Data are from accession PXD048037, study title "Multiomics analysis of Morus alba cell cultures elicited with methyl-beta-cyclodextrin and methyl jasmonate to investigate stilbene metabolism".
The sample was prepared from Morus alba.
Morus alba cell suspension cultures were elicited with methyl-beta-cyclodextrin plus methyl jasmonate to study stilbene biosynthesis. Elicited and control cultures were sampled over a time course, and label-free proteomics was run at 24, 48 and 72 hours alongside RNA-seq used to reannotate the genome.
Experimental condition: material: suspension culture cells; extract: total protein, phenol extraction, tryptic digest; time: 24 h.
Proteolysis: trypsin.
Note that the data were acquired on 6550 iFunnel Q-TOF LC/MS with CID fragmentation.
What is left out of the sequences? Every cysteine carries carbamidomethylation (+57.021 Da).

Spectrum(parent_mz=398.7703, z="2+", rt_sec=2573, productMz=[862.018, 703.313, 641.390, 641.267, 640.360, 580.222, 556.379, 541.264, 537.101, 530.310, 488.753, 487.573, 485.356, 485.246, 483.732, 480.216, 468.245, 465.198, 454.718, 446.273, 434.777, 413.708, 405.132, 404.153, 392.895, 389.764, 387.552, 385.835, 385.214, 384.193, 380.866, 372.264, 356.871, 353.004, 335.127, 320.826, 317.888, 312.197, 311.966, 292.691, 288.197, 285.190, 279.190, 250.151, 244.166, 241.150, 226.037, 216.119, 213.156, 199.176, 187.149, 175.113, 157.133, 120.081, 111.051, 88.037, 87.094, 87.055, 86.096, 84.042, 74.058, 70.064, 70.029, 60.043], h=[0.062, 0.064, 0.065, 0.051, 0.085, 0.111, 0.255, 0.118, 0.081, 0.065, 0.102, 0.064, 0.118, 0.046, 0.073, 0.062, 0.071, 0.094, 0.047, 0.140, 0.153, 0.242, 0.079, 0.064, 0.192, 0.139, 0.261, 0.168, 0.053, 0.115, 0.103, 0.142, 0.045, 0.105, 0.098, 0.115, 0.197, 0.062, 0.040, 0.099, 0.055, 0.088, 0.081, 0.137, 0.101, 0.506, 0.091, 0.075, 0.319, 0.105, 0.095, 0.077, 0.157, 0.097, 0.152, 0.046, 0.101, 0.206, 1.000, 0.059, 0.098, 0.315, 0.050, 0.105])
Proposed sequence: [+27.9949]-VIALKPK (prob. 50%) or [+27.9949]-VLALKPK (prob. 25%) or something else (prob. 25%)
Mass alone cannot separate the I and L versions.
Precursor neutral mass: 795.526 Da
Fragment matches (first sequence): 70.064 [imm P], 86.096 [imm L/I], 213.156 [a2], 241.150 [b2], 244.166 [y2], 312.197 [b3], 372.264 [y3], 389.764 [p-H2O^2], 556.379 [y5]